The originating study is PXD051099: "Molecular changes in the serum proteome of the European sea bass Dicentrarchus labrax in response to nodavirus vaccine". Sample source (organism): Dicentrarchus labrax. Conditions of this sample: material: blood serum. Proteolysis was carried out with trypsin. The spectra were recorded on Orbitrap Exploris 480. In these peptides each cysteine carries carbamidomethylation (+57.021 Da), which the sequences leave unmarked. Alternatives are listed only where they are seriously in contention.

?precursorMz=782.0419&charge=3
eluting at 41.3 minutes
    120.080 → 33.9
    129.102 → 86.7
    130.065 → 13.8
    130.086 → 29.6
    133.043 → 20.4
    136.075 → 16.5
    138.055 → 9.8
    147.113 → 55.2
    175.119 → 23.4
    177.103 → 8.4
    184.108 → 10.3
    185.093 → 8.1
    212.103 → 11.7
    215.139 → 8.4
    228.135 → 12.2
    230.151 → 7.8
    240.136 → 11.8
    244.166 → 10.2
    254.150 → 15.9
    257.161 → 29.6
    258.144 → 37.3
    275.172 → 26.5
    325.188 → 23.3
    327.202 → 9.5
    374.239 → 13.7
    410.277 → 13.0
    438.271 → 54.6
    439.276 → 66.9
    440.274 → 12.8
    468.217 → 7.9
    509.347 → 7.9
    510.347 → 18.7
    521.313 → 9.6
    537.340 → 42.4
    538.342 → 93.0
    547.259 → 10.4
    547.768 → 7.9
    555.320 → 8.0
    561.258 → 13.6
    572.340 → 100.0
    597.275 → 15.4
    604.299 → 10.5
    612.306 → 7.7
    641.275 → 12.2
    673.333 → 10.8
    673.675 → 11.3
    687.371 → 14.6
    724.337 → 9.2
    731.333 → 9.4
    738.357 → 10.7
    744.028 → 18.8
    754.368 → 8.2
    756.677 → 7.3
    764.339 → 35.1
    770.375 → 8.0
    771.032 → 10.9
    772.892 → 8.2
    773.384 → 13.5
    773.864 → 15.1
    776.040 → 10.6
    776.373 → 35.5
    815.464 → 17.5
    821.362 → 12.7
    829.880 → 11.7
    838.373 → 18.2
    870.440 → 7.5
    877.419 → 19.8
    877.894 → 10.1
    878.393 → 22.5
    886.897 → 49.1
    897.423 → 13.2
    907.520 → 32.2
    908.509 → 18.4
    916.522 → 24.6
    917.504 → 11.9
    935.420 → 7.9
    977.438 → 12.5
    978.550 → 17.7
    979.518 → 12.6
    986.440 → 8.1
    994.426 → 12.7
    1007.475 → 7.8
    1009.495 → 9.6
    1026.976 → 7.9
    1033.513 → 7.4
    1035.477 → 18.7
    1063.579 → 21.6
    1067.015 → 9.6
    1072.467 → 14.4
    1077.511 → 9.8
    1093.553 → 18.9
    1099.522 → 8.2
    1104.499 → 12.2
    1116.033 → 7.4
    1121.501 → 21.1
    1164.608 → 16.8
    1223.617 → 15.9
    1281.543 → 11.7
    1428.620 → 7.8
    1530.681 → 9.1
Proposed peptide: NPDNRPSGPWCFTKDPTVQK, 0.99
Formula: C102H154N30O32S
Calculated monoisotopic mass: 2343.1066 Da
Precursor error: -1.2 ppm
Matched intensity: 55%
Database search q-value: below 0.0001
Peak assignments: 147.113 (y1) | 275.172 (y2) | 374.239 (y3) | 572.340 (y5) | 687.371 (y6) | 815.464 (y7) | 916.522 (y8) | 1063.579 (y9) | 1223.617 (y10) | 612.306 (y10++) | 1009.495 (y17++) | 673.333 (y17+++) | 1067.015 (y18++) | 744.028 (y19+++) | 212.103 (b2) | 597.275 (b5) | 838.373 (b8) | 935.420 (b9) | 468.217 (b9++) | 1121.501 (b10) | 561.258 (b10++) | 1281.543 (b11) | 641.275 (b11++) | 1428.620 (b12) | 886.897 (b15++) | 1035.477 (b18++) | 1099.522 (b19++) | 129.102 (y1-H2O) | 130.086 (y1-NH3) | 257.161 (y2-H2O) | 258.144 (y2-NH3) | 555.320 (y5-NH3) | 773.384 (y13-H2O++) | 773.864 (y13-NH3++) | 764.339 (b7-NH3) | 821.362 (b8-NH3) | 1104.499 (b10-NH3) | 877.894 (b15-H2O++) | 878.393 (b15-NH3++) | 977.438 (b17-NH3++) | 1026.976 (b18-NH3++) | 184.108 (a2) | 776.040 (precursor-H2O+++) | 776.373 (precursor-NH3+++) | 185.093 (int(PS)) | 228.135 (int(VQ)) | 230.151 (int(TK)) | 120.080 (immonium F) | 133.043 (immonium C(cam))